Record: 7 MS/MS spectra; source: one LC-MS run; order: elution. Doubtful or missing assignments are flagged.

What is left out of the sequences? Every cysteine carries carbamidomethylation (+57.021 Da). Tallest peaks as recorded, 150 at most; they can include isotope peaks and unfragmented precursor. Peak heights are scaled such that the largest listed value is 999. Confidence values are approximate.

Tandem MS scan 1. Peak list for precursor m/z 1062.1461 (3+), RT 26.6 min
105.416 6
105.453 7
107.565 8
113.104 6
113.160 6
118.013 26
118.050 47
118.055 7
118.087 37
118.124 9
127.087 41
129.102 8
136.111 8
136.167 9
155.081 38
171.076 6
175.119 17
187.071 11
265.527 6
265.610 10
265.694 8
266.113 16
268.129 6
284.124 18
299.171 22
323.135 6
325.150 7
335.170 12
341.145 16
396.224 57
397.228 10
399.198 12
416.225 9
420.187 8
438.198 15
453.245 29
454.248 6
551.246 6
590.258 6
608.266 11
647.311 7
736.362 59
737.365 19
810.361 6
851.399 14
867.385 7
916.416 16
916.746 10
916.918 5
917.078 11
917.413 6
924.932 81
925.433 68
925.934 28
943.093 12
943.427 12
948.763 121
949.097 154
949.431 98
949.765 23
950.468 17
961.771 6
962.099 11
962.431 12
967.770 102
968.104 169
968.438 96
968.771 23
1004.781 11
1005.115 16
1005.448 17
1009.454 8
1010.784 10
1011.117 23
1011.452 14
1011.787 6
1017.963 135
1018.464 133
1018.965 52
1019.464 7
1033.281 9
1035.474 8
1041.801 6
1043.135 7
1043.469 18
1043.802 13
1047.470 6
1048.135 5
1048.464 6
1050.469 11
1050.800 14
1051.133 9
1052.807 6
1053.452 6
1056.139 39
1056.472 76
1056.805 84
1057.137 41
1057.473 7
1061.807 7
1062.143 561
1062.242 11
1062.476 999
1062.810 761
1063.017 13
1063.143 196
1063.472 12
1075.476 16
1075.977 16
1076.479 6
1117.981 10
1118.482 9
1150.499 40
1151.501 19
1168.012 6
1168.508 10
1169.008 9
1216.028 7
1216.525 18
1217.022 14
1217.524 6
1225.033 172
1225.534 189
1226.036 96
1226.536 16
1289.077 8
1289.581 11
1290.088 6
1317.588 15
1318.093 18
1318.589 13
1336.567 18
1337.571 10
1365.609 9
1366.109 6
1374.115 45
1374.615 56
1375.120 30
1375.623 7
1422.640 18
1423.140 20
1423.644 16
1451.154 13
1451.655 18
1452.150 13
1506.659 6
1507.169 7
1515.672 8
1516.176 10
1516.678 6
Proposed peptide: GPEGPP[Oxidation]GKP[Oxidation]GEDGEP[Oxidation]GRNGNTGEVGFSGSP[Oxidation]GAR
Estimated confidence: more likely than not
What each peak is:
y(1) 175.119
y(4) 416.225
y(7) 647.311
y(9) 851.399
y(10) 950.468
y(19)++ 924.932
y(21)++ 1017.963
y(22)++ 1075.476
y(24)++ 1168.508
y(25)++ 1225.033
y(26)++ 1289.077
y(27)++ 1317.588
y(28)++ 1374.115
y(29)++ 1422.640
y(30)++ 1451.154
y(30)+++ 967.770
y(31)++ 1515.672
y(31)+++ 1010.784
y(32)+++ 1043.135
b(2) 155.081
b(3) 284.124
b(4) 341.145
b(5) 438.198
b(6) 551.246
b(7) 608.266
b(8) 736.362
b(11) 1035.474
b(12) 1150.499
b(14) 1336.567
b(22)++ 1053.452
b(23)++ 1117.981
y(4)-NH3 399.198
y(19)-NH3++ 916.416
y(21)-NH3++ 1009.454
y(25)-H2O++ 1216.028
y(25)-NH3++ 1216.525
y(28)-NH3++ 1365.609
b(3)-H2O 266.113
b(4)-H2O 323.135
b(5)-H2O 420.187
b(7)-H2O 590.258
a(2) 127.087
prec-H2O+++ 1056.139
prec+++ 1062.143
P[Oxidation]G internal 171.076
EG internal 187.071
GPP[Oxidation] internal 268.129
P[Oxidation]GK internal 299.171
GPP[Oxidation]G internal 325.150
PP[Oxidation]GK internal 396.224
PP[Oxidation]GK internal M+1 397.228
b(8) M+1 737.365
y(19)-NH3++ M+1 916.918
y(19)-NH3++ M+2 917.413
y(19)++ M+1 925.433
y(19)++ M+2 925.934
y(30)+++ M+1 968.104
y(30)+++ M+2 968.438
y(30)+++ M+3 968.771
y(31)+++ M+1 1011.117
y(31)+++ M+2 1011.452
y(31)+++ M+3 1011.787
y(21)++ M+1 1018.464
y(21)++ M+2 1018.965
y(21)++ M+3 1019.464
y(32)+++ M+1 1043.469
y(32)+++ M+2 1043.802
prec-H2O+++ M+1 1056.472
prec-H2O+++ M+2 1056.805
prec-H2O+++ M+3 1057.137
prec+++ M+1 1062.476
prec+++ M+2 1062.810
prec+++ M+3 1063.143
y(22)++ M+1 1075.977
y(22)++ M+2 1076.479
b(23)++ M+1 1118.482
b(12) M+1 1151.501
y(24)++ M+1 1169.008
y(25)-NH3++ M+1 1217.022
y(25)-NH3++ M+2 1217.524
y(25)++ M+1 1225.534
y(25)++ M+2 1226.036
y(25)++ M+3 1226.536
y(26)++ M+1 1289.581
y(26)++ M+2 1290.088
y(27)++ M+1 1318.093
y(27)++ M+2 1318.589
b(14) M+1 1337.571
y(28)-NH3++ M+1 1366.109
y(28)++ M+1 1374.615
y(28)++ M+2 1375.120
y(28)++ M+3 1375.623
y(29)++ M+1 1423.140
y(29)++ M+2 1423.644
y(30)++ M+1 1451.655
y(30)++ M+2 1452.150
y(31)++ M+1 1516.176
y(31)++ M+2 1516.678

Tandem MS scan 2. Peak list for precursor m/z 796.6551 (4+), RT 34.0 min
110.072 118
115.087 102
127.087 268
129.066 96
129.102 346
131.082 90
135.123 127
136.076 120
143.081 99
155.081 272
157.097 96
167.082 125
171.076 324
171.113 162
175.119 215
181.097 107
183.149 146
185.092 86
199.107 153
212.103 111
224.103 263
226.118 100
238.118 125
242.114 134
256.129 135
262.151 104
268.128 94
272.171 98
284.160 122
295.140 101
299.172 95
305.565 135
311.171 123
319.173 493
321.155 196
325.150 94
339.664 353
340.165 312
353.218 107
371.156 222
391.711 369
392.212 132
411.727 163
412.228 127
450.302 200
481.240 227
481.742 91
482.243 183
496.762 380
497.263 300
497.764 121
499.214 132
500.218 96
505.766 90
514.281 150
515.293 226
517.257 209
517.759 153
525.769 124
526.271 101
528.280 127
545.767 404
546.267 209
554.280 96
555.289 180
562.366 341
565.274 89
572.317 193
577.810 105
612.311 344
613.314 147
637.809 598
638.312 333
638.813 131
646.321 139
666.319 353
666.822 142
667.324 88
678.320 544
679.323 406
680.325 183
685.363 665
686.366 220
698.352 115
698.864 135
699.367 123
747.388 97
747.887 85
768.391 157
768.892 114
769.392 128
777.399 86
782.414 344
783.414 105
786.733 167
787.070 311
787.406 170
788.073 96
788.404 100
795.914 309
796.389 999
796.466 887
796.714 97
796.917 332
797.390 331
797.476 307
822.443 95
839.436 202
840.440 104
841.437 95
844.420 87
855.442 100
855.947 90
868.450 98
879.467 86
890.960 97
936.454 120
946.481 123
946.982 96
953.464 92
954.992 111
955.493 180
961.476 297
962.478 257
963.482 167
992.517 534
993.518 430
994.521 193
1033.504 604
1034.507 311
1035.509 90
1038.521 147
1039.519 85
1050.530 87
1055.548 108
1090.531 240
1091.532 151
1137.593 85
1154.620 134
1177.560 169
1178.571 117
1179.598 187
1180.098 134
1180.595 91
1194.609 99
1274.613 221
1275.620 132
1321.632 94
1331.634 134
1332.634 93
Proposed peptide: GTKGPKGENGIVGPTGSVGAAGPSGPNGPP[Oxidation]GPVGSR
Estimated confidence: about even
What each peak is:
y(1) 175.119
y(2) 262.151
y(3) 319.173
y(5) 515.293
y(6) 572.317
y(7) 685.363
y(8) 782.414
y(8)++ 391.711
y(9) 839.436
y(11) 1050.530
y(11)++ 525.769
y(12)++ 554.280
y(14)++ 646.321
y(6)-NH3 555.289
y(10)-NH3 936.454
y(11)-NH3 1033.504
y(11)-NH3++ 517.257
y(12)-NH3 1090.531
y(12)-NH3++ 545.767
y(13)-NH3 1177.560
y(14)-NH3 1274.613
y(14)-NH3++ 637.809
y(15)-NH3 1331.634
y(15)-NH3++ 666.319
a(2) 131.082
GPS-H2O internal 224.103
AGP internal 226.118
GPT-H2O internal 238.118
GPS internal 242.114
GPT internal 256.129
GPP[Oxidation] internal 268.128
VGAA internal 299.172
GPVG internal 311.171
GPP[Oxidation]G internal 325.150
y(8)++ M+1 392.212
y(11)-NH3++ M+1 517.759
y(11)++ M+1 526.271
y(12)-NH3++ M+1 546.267
y(14)-NH3++ M+1 638.312
y(14)-NH3++ M+2 638.813
y(15)-NH3++ M+1 666.822
y(15)-NH3++ M+2 667.324
y(7) M+1 686.366
y(8) M+1 783.414
y(9) M+1 840.440
y(9) M+2 841.437
y(11)-NH3 M+1 1034.507
y(11)-NH3 M+2 1035.509
y(12)-NH3 M+1 1091.532
y(13)-NH3 M+1 1178.571
y(14)-NH3 M+1 1275.620
y(15)-NH3 M+1 1332.634

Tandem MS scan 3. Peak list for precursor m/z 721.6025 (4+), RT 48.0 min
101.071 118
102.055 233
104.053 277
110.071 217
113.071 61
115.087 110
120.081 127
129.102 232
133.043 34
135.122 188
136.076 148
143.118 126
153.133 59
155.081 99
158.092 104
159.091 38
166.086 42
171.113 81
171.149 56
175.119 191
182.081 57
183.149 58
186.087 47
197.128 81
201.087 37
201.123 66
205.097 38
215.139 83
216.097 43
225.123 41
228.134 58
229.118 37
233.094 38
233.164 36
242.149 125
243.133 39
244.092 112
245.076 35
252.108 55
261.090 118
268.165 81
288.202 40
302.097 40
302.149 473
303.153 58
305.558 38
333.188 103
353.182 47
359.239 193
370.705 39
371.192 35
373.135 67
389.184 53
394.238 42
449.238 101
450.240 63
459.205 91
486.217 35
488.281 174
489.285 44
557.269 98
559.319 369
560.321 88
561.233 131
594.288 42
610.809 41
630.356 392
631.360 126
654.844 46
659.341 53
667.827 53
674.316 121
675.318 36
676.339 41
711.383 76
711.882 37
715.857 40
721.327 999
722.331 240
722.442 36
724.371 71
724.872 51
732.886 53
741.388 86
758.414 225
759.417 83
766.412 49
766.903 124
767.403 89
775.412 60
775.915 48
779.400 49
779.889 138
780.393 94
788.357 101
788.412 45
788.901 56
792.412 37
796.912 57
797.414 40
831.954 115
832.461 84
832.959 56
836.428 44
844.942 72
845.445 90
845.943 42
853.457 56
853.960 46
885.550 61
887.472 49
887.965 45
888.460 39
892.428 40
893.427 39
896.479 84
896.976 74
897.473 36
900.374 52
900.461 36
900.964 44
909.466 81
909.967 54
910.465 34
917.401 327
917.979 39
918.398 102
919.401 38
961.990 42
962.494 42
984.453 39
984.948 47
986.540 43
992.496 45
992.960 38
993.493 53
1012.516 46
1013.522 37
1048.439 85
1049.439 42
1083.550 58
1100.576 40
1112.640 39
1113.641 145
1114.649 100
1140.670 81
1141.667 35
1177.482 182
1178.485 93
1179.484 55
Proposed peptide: KMEGDLNEMEIQLNHAN[Deamidated]RQAAEAIR as its M+1 isotope
Estimated confidence: about even
Alternatives: KMEGDLNEMEIQLNHANRQ[Deamidated]AAEAIR as its M+1 isotope, less likely
What each peak is, taking the likeliest candidate:
y(1) 175.119
y(2) 288.202
y(3) 359.239
y(4) 488.281
y(5) 559.319
y(6) 630.356
y(7) 758.414
y(10) 1100.576
y(12)++ 676.339
y(13)++ 732.886
y(14)++ 796.912
y(15)++ 853.457
y(16)++ 917.979
b(3) 389.184
b(5) 561.233
b(6) 674.316
b(7) 788.357
b(8) 917.401
b(8)++ 459.205
b(9) 1048.439
b(10) 1177.482
y(1)-NH3 158.092
y(7)-NH3 741.388
y(7)-H2O++ 370.705
y(9)-NH3 1012.516
y(10)-NH3 1083.550
y(11)-NH3++ 610.809
y(12)-NH3++ 667.827
y(13)-NH3++ 724.371
y(15)-NH3++ 844.942
y(16)-NH3++ 909.466
b(8)-NH3 900.374
AE internal 201.087
DL-CO internal 201.123
EI-CO internal 215.139
NE-CO internal 216.097
EI-H2O internal 225.123
LN internal 228.134
DL internal 229.118
ME-CO internal 233.094
IQ internal 242.149
EI internal 243.133
NE internal 244.092
NH internal 252.108
ME internal 261.090
EGD internal 302.097
EIQ-H2O internal 353.182
EIQ internal 371.192
Q immonium 101.071
E immonium 102.055
M immonium 104.053
H immonium 110.071
y(4) M+1 489.285
y(5) M+1 560.321
y(6) M+1 631.360
b(6) M+1 675.318
y(13)-NH3++ M+1 724.872
y(7) M+1 759.417
y(14)++ M+1 797.414
y(15)-NH3++ M+1 845.445
y(15)-NH3++ M+2 845.943
y(15)++ M+1 853.960
y(16)-NH3++ M+1 909.967
y(16)-NH3++ M+2 910.465
b(8) M+1 918.398
b(8) M+2 919.401
y(9)-NH3 M+1 1013.522
b(9) M+1 1049.439
b(10) M+1 1178.485
b(10) M+2 1179.484

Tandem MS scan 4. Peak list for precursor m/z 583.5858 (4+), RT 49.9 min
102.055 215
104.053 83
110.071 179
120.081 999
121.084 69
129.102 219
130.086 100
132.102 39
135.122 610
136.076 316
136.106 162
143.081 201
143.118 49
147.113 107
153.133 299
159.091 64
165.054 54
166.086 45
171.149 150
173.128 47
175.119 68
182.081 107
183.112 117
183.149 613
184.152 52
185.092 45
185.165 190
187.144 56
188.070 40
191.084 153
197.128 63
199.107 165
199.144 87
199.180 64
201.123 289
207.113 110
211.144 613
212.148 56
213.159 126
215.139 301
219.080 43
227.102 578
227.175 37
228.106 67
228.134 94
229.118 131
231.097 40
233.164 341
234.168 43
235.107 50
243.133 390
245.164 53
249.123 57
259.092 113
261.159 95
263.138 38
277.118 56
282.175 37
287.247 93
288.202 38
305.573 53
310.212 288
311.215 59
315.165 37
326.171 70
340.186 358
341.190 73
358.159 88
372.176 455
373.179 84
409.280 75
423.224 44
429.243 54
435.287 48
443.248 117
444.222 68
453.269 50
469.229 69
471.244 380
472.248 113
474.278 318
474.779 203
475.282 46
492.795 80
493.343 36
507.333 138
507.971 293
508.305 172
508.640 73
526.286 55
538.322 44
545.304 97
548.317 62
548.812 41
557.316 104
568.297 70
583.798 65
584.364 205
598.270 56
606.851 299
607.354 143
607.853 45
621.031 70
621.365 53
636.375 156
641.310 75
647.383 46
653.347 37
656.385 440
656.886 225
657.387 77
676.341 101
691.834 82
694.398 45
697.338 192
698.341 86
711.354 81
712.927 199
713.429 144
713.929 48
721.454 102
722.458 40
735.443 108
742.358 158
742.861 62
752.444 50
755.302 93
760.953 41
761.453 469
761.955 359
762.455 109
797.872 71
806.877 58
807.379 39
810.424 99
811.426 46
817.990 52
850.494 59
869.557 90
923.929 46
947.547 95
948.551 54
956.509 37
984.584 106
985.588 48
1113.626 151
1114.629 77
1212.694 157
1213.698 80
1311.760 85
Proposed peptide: IEEVPELPLVVEDK[Label:13C(6)]VEGYK[Label:13C(6)]K[Label:13C(6)]
Estimated confidence: almost certain
What each peak is:
y(1) 153.133
y(2) 287.247
y(4) 507.333
y(5) 636.375
y(6) 735.443
y(7) 869.557
y(7)++ 435.287
y(8) 984.584
y(8)++ 492.795
y(9) 1113.626
y(9)++ 557.316
y(10) 1212.694
y(10)++ 606.851
y(11) 1311.760
y(11)++ 656.385
y(12)++ 712.927
y(13)++ 761.453
y(13)+++ 507.971
y(14)++ 817.990
y(16)+++ 621.031
b(2) 243.133
b(3) 372.176
b(4) 471.244
b(5) 568.297
b(6) 697.338
b(7) 810.424
y(1)-H2O 135.122
y(1)-NH3 136.106
y(9)-H2O++ 548.317
y(11)-H2O++ 647.383
y(13)-H2O++ 752.444
a(2) 215.139
a(4) 443.248
PLV internal 310.212
EVP internal 326.171
PEL internal 340.186
EEV internal 358.159
PLVV internal 409.280
ELPL internal 453.269
PLVVE internal 538.322
PLVVED internal 653.347
E immonium 102.055
Y immonium 136.076
PLV internal M+1 311.215
PEL internal M+1 341.190
b(3) M+1 373.179
b(4) M+1 472.248
y(13)+++ M+1 508.305
y(13)+++ M+2 508.640
y(10)++ M+1 607.354
y(10)++ M+2 607.853
y(16)+++ M+1 621.365
y(11)++ M+1 656.886
y(11)++ M+2 657.387
b(6) M+1 698.341
y(12)++ M+1 713.429
y(12)++ M+2 713.929
y(13)++ M+1 761.955
y(13)++ M+2 762.455
b(7) M+1 811.426
y(8) M+1 985.588
y(9) M+1 1114.629
y(10) M+1 1213.698

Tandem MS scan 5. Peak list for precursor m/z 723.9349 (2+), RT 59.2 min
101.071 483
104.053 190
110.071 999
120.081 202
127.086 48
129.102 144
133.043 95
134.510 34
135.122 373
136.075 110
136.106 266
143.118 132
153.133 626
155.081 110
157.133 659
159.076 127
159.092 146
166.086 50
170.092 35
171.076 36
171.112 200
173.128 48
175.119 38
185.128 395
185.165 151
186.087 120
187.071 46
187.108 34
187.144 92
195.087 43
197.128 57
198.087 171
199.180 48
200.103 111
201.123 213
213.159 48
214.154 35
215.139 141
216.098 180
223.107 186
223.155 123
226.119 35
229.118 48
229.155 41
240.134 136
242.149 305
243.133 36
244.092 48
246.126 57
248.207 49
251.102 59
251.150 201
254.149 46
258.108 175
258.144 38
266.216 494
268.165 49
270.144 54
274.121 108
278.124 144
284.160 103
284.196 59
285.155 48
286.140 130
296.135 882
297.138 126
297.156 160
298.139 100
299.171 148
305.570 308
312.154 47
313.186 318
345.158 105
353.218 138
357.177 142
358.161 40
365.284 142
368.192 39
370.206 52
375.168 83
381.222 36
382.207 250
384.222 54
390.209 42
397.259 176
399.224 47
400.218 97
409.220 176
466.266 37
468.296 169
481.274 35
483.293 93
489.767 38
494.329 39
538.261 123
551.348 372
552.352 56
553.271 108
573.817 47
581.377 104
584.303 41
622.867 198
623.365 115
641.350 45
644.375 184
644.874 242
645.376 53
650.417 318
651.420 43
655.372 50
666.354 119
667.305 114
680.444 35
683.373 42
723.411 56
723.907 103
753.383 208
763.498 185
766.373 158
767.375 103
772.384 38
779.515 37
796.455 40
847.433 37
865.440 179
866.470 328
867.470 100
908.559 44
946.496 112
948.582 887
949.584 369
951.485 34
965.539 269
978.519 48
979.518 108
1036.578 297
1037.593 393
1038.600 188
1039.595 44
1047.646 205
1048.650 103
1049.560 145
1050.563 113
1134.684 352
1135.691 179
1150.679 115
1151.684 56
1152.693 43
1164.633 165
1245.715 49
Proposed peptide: ALQSVGQIVGEVLK[Label:13C(6)]
Estimated confidence: almost certain
What each peak is:
y(1) 153.133
y(2) 266.216
y(3) 365.284
y(4) 494.329
y(5) 551.348
y(6) 650.417
y(7) 763.498
y(9) 948.582
y(10) 1047.646
y(11) 1134.684
b(2) 185.128
b(3) 313.186
b(4) 400.218
y(1)-H2O 135.122
y(1)-NH3 136.106
y(2)-H2O 248.207
y(12)-NH3 1245.715
y(12)-H2O++ 622.867
b(4)-H2O 382.207
b(5)-H2O 481.274
b(7)-H2O 666.354
b(12)-NH3 1164.633
a(2) 157.133
VGQ internal 285.155
VGE internal 286.140
GQI internal 299.171
IVGE internal 399.224
Q immonium 101.071
y(5) M+1 552.352
y(12)-H2O++ M+1 623.365
y(6) M+1 651.420
y(9) M+1 949.584
y(10) M+1 1048.650
y(11) M+1 1135.691

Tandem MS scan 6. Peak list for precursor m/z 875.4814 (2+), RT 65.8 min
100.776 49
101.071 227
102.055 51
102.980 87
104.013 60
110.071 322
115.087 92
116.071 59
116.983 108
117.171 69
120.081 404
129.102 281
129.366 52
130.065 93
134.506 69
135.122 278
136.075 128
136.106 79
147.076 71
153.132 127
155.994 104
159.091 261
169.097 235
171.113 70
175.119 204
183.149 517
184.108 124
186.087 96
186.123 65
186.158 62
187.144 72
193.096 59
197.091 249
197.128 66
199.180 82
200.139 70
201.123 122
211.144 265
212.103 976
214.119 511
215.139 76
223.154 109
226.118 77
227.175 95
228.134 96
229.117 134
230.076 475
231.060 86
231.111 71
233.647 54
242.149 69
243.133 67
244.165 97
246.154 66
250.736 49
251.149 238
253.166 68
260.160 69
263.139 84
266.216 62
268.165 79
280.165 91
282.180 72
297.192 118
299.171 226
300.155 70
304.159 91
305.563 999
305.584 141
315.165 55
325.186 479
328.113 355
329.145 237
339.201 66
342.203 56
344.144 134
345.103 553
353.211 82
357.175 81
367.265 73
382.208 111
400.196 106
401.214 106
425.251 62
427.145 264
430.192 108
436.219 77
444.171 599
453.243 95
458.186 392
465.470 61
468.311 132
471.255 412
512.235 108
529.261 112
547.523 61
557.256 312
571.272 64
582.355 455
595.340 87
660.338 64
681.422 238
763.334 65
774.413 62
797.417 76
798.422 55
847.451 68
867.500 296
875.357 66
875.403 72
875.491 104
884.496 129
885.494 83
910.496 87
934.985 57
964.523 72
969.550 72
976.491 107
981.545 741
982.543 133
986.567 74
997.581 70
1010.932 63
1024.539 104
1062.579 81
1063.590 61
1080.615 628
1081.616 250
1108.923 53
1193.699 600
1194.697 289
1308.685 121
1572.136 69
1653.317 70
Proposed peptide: VNDDIIVNWVNTTLK[Label:13C(6)]
Estimated confidence: almost certain
What each peak is:
y(1) 153.132
y(2) 266.216
y(3) 367.265
y(4) 468.311
y(5) 582.355
y(6) 681.422
y(7) 867.500
y(8) 981.545
y(9) 1080.615
y(10) 1193.699
b(2) 214.119
b(3) 329.145
b(4) 444.171
b(5) 557.256
y(1)-H2O 135.122
y(1)-NH3 136.106
y(7)-H2O++ 425.251
y(8)-NH3 964.523
b(2)-NH3 197.091
b(4)-NH3 427.145
a(2) 186.123
a(5) 529.261
VNT internal 315.165
DII internal 342.203
DDI internal 344.144
NDD internal 345.103
VNW internal 400.196
NDDI internal 458.186
W immonium 159.091
y(8) M+1 982.543
y(9) M+1 1081.616
y(10) M+1 1194.697

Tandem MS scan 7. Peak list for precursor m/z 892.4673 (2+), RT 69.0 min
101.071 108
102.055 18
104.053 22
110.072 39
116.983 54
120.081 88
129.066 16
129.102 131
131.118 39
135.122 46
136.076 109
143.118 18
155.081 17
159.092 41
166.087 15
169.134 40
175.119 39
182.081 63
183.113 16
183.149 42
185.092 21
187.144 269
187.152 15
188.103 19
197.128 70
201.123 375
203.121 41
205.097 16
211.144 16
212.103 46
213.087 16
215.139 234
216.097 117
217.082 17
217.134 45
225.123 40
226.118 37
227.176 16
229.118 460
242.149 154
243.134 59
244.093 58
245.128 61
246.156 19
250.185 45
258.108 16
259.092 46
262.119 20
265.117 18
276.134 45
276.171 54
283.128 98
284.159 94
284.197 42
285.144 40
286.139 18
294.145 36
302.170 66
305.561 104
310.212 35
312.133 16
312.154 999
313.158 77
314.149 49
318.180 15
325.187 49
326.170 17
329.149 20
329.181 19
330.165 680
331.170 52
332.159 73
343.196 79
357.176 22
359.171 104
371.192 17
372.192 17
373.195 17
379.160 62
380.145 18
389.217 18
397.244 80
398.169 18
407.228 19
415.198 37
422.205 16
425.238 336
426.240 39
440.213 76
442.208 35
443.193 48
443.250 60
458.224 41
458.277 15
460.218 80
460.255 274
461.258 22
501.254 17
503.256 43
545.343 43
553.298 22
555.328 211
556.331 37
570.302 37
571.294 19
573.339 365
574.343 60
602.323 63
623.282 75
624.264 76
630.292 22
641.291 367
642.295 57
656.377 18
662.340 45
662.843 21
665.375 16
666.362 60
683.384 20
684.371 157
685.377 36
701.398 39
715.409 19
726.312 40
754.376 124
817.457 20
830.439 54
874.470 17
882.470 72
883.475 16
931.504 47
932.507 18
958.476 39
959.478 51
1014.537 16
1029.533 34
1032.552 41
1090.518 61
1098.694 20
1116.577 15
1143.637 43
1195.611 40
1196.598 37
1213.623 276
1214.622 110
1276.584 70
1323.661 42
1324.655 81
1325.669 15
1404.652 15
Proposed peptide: DLTIQPSFKLPFNTY
Estimated confidence: almost certain
What each peak is:
y(1) 182.081
y(2) 283.128
y(5) 641.291
y(6) 754.376
y(7) 882.470
y(8) 1029.533
y(9) 1116.577
y(10) 1213.623
b(2) 229.118
b(3) 330.165
b(4) 443.250
b(10) 1143.637
y(2)-H2O 265.117
y(3)-H2O 379.160
y(3)-NH3 380.145
y(5)-H2O 623.282
y(5)-NH3 624.264
y(10)-H2O 1195.611
y(10)-NH3 1196.598
y(11)-H2O 1323.661
y(11)-NH3 1324.655
y(11)-H2O++ 662.340
b(3)-H2O 312.154
b(4)-H2O 425.238
b(5)-H2O 553.298
a(2) 201.123
a(3) 302.170
LP-CO internal 183.149
PS internal 185.092
LT-CO internal 187.144
NT-CO internal 188.103
LT-H2O internal 197.128
LP internal 211.144
LT internal 215.139
NT internal 216.097
PF-CO internal 217.134
QP internal 226.118
IQ internal 242.149
PF internal 245.128
FN internal 262.119
FK internal 276.171
PSF-H2O internal 314.149
TIQ-H2O internal 325.187
PSF internal 332.159
TIQ internal 343.196
PFN internal 359.171
QPSF internal 460.218
PSFK internal 460.255
PSFKL internal 573.339
Q immonium 101.071
F immonium 120.081
Y immonium 136.076
b(3)-H2O M+1 313.158
b(3) M+1 331.170
b(4)-H2O M+1 426.240
PSFK internal M+1 461.258
PSFKL internal M+1 574.343
y(5) M+1 642.295
y(11)-H2O++ M+1 662.843
y(7) M+1 883.475
y(10) M+1 1214.622
y(11)-NH3 M+1 1325.669

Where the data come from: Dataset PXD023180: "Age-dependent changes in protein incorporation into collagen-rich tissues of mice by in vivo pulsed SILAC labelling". Species of origin: Mus musculus. The sample was digested using trypsin. Fragmentation method: HCD.